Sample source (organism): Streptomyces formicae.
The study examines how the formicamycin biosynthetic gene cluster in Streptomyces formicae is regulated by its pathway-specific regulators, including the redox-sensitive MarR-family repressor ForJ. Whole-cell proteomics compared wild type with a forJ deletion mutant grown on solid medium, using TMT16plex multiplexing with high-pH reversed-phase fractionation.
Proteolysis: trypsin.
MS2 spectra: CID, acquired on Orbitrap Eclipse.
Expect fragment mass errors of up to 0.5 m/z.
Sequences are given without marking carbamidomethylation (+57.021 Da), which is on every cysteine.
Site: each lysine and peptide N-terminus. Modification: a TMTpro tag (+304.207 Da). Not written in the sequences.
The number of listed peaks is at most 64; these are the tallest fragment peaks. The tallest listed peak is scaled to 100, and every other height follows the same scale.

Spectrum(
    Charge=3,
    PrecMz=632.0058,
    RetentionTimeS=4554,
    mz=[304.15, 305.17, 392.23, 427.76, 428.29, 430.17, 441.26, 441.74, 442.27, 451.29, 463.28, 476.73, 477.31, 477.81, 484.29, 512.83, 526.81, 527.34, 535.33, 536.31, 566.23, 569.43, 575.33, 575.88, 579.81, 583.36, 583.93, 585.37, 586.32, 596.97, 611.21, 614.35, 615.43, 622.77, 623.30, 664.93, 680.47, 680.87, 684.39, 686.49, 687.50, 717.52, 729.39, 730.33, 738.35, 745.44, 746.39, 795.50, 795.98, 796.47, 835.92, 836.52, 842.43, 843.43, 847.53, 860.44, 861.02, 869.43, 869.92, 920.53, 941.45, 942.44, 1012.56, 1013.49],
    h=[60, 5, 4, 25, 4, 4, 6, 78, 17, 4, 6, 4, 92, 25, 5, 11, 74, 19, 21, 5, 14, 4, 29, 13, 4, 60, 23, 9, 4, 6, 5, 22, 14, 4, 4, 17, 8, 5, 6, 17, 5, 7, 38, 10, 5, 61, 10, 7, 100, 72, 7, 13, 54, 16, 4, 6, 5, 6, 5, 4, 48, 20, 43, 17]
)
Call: TEPLHAVIYFDER - 99%
Calculated monoisotopic mass: 1892.9957 Da
Matched intensity: 70%
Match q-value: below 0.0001
Source protein: SalK (KY5_6336c, A0A291QIP6)
Protein positions: 13-25
Protein's organism: Streptomyces formicae
Order not fixed by the main ion series: T1-E2, P3-L4
Fragment matches:
304.15,y2
566.23,y4
729.39,y5
842.43,y6
941.45,y7
1012.56,y8
575.33,y9 2+
680.47,y11 2+
535.33,b2
745.44,b4
441.74,b5 2+
477.31,b6 2+
526.81,b7 2+
583.36,b8 2+
664.93,b9 2+
738.35,b10 2+
795.98,b11 2+
860.44,b12 2+
614.35,b3-H2O
717.52,a4
536.31,b2 13C
730.33,y5 13C
746.39,b4 13C
843.43,y6 13C
942.44,y7 13C
1013.49,y8 13C